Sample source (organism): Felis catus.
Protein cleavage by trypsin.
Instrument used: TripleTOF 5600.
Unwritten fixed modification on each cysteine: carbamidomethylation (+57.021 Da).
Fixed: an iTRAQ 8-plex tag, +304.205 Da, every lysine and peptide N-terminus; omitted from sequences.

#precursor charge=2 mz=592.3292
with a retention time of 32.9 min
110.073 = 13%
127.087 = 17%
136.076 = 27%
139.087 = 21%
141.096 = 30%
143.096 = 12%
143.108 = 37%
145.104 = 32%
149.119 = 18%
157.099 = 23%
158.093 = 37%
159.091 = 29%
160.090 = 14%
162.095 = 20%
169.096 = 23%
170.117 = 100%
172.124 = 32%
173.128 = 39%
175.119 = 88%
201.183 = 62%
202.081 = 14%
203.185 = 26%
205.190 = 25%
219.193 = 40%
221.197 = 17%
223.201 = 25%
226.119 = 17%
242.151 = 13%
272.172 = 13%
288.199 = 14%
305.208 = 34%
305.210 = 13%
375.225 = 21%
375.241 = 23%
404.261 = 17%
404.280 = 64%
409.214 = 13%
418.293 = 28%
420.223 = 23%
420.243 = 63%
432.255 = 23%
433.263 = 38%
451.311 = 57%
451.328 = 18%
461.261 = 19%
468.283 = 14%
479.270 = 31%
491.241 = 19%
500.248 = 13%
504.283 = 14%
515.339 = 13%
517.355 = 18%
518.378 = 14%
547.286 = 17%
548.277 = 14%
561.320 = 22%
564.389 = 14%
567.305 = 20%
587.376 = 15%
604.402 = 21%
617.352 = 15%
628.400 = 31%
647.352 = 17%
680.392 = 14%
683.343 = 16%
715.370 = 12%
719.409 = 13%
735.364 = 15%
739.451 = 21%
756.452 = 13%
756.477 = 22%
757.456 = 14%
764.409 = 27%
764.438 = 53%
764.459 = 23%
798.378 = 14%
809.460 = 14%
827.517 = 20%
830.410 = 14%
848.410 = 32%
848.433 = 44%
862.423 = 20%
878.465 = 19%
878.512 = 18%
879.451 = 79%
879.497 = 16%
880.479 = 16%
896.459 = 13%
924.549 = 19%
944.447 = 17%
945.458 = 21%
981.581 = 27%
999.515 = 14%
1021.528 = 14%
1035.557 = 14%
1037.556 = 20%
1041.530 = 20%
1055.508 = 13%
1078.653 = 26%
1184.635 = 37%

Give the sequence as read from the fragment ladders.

Precursor record: m/z 592.3292 | charge 2+ | neutral mass 1182.644 Da.

Reading the y ions from the C-terminus, with water plus a proton (19.018) as the start:
y1 175.119: +156.101 = R
y2 288.199: +113.080 = L/I
y3 375.241: +87.042 = S
y4 504.283: +129.042 = E
y5 617.352: +113.069 = L/I
y6 764.438: +147.086 = F
The whole peptide (MH+) lies 419.21 above the last y ion, matching D with the terminal +304.21

From the N-terminus, the b series, with one proton (1.007) as its origin:
b1 420.243: +419.236 = D with the terminal +304.21
b2 567.305: +147.062 = F
b3 680.392: +113.087 = L/I
b5 896.459: +216.067 = perhaps D + T, or E + S (order unknown)
Step from the final b ion to the whole peptide (MH+ - H2O): 269.18 = perhaps L/I + R (order unknown)

The matched peptide is DFLESIR, calculated mass 1182.655 Da. Note that the steps do not separate L from I.

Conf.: confident, 99%
Labelled peaks:
y1+ 175.12
b1+ 420.24
y6+ 764.44
y1-NH3+ 158.09
y3+ 375.24
b2+ 567.31
b5-H2O+ 878.47
y5+ 617.35
b3+ 680.39
y2+ 288.20
y4+ 504.28
whole tag 305.21
b5+ 896.46